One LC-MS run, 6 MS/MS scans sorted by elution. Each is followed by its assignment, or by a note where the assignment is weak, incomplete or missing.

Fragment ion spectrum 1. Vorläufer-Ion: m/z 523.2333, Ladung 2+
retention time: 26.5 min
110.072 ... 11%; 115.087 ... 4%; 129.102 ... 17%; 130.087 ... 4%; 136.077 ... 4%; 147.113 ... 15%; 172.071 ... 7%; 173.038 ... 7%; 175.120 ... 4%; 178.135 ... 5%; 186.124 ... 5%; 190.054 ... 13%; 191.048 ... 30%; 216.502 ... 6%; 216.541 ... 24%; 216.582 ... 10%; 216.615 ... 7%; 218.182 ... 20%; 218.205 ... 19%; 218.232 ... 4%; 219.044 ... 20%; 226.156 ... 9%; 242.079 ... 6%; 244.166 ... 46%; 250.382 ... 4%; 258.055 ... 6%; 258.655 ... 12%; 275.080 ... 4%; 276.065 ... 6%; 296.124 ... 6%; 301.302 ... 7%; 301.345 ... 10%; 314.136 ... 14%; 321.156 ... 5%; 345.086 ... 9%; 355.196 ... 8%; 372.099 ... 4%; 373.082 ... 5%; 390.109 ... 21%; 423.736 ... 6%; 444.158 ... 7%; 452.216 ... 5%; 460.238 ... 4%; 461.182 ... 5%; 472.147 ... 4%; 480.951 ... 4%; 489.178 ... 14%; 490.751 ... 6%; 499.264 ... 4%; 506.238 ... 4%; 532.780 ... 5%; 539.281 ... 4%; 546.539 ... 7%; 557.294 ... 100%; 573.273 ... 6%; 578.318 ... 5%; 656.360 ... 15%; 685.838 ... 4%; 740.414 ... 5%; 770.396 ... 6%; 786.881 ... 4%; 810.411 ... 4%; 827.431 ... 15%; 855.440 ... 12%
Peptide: DCGNVPSEPK
Conf.: 99%
Lower-ranked matches: nothing close
Matched peaks:
| m/z | ion |
|---|---|
| 147.113 | y1 |
| 244.166 | y2 |
| 460.238 | y4 |
| 557.294 | y5 |
| 656.360 | y6 |
| 770.396 | y7 |
| 827.431 | y8 |
| 219.044 | b2 |
| 276.065 | b3 |
| 390.109 | b4 |
| 489.178 | b5 |
| 129.102 | y1-H2O |
| 130.087 | y1-NH3 |
| 226.156 | y2-H2O |
| 355.196 | y3-H2O |
| 539.281 | y5-H2O |
| 810.411 | y8-NH3 |
| 258.055 | b3-H2O |
| 372.099 | b4-H2O |
| 373.082 | b4-NH3 |
| 472.147 | b5-NH3 |
| 191.048 | a2 |
| 461.182 | a5 |
| 172.071 | int. GN |
| 275.080 | int. CGN |
| 296.124 | int. PSE-H2O |
| 314.136 | int. PSE |

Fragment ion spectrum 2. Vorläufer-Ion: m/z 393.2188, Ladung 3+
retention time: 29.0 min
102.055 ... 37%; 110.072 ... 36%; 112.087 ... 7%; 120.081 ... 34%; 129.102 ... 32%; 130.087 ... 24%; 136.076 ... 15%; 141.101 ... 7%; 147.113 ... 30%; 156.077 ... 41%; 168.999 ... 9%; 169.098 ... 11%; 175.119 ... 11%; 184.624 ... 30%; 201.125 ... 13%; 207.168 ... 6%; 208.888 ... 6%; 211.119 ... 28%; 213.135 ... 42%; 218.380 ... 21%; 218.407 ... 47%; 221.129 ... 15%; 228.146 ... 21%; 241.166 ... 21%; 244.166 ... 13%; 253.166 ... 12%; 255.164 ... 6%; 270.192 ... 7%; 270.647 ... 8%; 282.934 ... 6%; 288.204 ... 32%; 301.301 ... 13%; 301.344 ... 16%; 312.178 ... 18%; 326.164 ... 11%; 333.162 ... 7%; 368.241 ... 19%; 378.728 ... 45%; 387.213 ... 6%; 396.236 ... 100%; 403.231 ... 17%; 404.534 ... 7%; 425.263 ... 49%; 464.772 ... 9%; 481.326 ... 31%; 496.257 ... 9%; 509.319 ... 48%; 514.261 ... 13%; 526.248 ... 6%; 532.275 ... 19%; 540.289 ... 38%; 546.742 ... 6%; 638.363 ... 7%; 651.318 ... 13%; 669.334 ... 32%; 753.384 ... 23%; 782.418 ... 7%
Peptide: ARPALEDLRH
Conf.: 99%
Lower-ranked matches: nothing close
Matched peaks:
| m/z | ion |
|---|---|
| 156.077 | y1 |
| 312.178 | y2 |
| 425.263 | y3 |
| 213.135 | y3²⁺ |
| 540.289 | y4 |
| 270.647 | y4²⁺ |
| 669.334 | y5 |
| 782.418 | y6 |
| 228.146 | b2 |
| 396.236 | b4 |
| 509.319 | b5 |
| 255.164 | b5²⁺ |
| 638.363 | b6 |
| 753.384 | b7 |
| 651.318 | y5-H2O |
| 326.164 | y5-H2O²⁺ |
| 211.119 | b2-NH3 |
| 368.241 | a4 |
| 481.326 | a5 |
| 387.213 | parent-H2O³⁺ |
| 141.101 | int. PA-CO |
| 169.098 | int. PA |
| 270.192 | int. LR |
| 514.261 | int. EDLR |
| 526.248 | int. PALED |
| 102.055 | imm. E |
| 110.072 | imm. H |
| 112.087 | imm. R-NH3 |

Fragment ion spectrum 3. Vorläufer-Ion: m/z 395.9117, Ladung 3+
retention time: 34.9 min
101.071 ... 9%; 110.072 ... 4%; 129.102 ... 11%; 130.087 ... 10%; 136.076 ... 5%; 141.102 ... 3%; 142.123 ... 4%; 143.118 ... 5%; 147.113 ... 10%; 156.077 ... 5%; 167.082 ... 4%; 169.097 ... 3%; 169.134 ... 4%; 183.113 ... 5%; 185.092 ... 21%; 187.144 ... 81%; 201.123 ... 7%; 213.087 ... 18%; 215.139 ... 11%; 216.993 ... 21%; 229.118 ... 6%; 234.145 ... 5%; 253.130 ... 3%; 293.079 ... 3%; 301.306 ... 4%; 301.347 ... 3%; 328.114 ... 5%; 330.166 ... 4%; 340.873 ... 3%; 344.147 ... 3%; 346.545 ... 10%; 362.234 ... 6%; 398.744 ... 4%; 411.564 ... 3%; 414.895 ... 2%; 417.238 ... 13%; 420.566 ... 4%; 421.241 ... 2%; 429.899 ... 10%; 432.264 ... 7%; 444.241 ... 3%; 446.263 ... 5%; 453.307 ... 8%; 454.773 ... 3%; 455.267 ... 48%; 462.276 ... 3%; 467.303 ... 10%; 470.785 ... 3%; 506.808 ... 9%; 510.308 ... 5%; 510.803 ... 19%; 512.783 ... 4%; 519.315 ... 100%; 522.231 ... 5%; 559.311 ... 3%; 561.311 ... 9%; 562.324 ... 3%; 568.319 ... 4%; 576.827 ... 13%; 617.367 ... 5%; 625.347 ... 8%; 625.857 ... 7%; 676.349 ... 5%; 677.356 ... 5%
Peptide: TLRRPVPLPH
Conf.: 55%
Lower-ranked matches: nothing close
Matched peaks:
| m/z | ion |
|---|---|
| 156.077 | y1 |
| 253.130 | y2 |
| 215.139 | b2 |
| 362.234 | b6²⁺ |
| 467.303 | b8²⁺ |
| 187.144 | a2 |
| 110.072 | imm. H |

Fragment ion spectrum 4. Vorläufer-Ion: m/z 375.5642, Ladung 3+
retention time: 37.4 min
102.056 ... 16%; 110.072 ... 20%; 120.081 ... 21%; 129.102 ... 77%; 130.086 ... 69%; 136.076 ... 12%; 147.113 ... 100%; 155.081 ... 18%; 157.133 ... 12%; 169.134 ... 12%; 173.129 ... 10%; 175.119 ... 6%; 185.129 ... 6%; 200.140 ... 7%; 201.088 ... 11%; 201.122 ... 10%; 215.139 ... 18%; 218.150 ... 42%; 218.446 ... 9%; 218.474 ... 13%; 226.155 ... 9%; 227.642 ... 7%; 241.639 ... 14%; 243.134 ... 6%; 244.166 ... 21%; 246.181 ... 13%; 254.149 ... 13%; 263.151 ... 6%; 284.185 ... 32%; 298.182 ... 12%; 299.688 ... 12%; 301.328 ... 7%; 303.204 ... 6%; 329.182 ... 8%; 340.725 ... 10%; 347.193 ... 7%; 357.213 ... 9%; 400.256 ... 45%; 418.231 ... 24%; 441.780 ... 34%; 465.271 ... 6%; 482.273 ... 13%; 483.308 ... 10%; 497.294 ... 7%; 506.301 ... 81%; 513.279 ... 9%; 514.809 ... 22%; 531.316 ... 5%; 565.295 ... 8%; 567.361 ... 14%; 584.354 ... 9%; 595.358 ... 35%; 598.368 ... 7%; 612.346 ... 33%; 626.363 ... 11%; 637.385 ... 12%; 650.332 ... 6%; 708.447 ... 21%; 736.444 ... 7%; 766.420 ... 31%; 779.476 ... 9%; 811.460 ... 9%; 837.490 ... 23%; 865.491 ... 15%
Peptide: IEGRAVVPGVK
Conf.: 99%
Lower-ranked matches: nothing close
Matched peaks:
| m/z | ion |
|---|---|
| 147.113 | y1 |
| 246.181 | y2 |
| 303.204 | y3 |
| 400.256 | y4 |
| 441.780 | y9²⁺ |
| 506.301 | y10²⁺ |
| 243.134 | b2 |
| 626.363 | b6 |
| 129.102 | y1-H2O |
| 130.086 | y1-NH3 |
| 497.294 | y10-H2O²⁺ |
| 215.139 | a2 |
| 598.368 | a6 |
| 254.149 | int. VPG |
| 102.056 | imm. E |

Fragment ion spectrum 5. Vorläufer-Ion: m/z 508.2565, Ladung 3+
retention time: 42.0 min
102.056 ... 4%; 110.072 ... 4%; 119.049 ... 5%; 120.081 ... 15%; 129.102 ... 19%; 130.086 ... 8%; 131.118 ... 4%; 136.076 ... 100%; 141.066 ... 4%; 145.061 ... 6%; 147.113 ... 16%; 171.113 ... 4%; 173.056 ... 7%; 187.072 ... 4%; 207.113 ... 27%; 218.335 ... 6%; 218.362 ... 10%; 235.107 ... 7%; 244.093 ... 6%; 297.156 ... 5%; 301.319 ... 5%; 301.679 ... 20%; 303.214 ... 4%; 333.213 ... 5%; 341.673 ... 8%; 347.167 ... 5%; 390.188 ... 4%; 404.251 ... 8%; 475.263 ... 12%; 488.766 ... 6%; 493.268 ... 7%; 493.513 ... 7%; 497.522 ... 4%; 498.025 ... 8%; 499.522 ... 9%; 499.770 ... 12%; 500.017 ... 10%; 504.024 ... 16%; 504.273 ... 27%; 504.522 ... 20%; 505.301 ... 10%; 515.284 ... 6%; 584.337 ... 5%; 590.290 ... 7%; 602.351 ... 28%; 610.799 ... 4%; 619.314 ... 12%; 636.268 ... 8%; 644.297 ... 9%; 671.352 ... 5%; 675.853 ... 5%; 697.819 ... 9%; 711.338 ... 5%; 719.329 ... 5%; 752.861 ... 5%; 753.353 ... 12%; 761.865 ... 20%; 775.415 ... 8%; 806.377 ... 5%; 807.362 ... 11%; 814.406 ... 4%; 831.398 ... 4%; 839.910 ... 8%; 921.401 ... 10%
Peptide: N[Deamidated]GLSRDYNPTASVK
Conf.: 98%
Lower-ranked matches: nothing close
Matched peaks:
| m/z | ion |
|---|---|
| 147.113 | y1 |
| 333.213 | y3 |
| 404.251 | y4 |
| 505.301 | y5 |
| 602.351 | y6 |
| 301.679 | y6²⁺ |
| 619.314 | y11²⁺ |
| 675.853 | y12²⁺ |
| 173.056 | b2 |
| 644.297 | b6 |
| 807.362 | b7 |
| 921.401 | b8 |
| 129.102 | y1-H2O |
| 130.086 | y1-NH3 |
| 584.337 | y6-H2O |
| 610.799 | y11-NH3²⁺ |
| 145.061 | a2 |
| 136.076 | imm. Y |

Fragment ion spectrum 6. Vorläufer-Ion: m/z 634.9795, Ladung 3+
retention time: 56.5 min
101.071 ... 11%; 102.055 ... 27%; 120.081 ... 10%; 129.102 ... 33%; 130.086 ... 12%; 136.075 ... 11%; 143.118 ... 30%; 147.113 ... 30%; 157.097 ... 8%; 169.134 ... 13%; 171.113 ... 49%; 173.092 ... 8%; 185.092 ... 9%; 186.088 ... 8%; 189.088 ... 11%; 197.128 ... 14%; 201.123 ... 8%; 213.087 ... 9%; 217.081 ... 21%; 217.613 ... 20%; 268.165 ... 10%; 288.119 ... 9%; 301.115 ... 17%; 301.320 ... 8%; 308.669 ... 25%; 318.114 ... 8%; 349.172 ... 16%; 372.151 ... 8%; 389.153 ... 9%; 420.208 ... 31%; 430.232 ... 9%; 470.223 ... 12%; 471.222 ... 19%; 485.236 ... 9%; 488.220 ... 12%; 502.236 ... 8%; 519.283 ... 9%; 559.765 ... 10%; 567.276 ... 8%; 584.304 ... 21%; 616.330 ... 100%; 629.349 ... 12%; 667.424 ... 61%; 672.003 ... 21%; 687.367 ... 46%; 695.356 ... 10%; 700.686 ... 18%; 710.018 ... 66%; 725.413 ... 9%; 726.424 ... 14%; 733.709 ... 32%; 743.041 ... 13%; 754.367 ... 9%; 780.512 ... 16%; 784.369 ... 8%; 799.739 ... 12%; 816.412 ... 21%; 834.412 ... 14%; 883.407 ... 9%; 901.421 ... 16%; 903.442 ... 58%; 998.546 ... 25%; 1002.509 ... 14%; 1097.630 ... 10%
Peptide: VADGQISTEVSEAPVASDK
Conf.: 99%
Lower-ranked matches: nothing close
Matched peaks:
| m/z | ion |
|---|---|
| 147.113 | y1 |
| 349.172 | y3 |
| 420.208 | y4 |
| 519.283 | y5 |
| 616.330 | y6 |
| 308.669 | y6²⁺ |
| 687.367 | y7 |
| 816.412 | y8 |
| 903.442 | y9 |
| 1002.509 | y10 |
| 171.113 | b2 |
| 471.222 | b5 |
| 584.304 | b6 |
| 901.421 | b9 |
| 129.102 | y1-H2O |
| 130.086 | y1-NH3 |
| 567.276 | b6-NH3 |
| 754.367 | b8-H2O |
| 143.118 | a2 |
| 169.134 | int. PV-CO |
| 186.088 | int. GQ |
| 189.088 | int. ST |
| 197.128 | int. PV |
| 201.123 | int. IS |
| 217.081 | int. SE |
| 268.165 | int. APV |
| 288.119 | int. SEA |
| 301.115 | int. DGQ |
| 372.151 | int. ADGQ |
| 430.232 | int. QIST |
| 470.223 | int. PVASD |
| 101.071 | imm. Q |
| 102.055 | imm. E |

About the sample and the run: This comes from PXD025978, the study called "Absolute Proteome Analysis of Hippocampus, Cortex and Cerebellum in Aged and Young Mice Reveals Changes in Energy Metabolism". Sample source (organism): Mus musculus. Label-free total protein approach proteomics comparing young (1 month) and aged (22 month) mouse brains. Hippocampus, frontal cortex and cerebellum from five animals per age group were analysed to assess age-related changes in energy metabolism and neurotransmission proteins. Recorded for this sample: strain: C57BL/10J; extract: SDS lysate, MED FASP LysC and trypsin digest. enzyme=trypsin. Instrument: Q Exactive HF; fragmentation: HCD.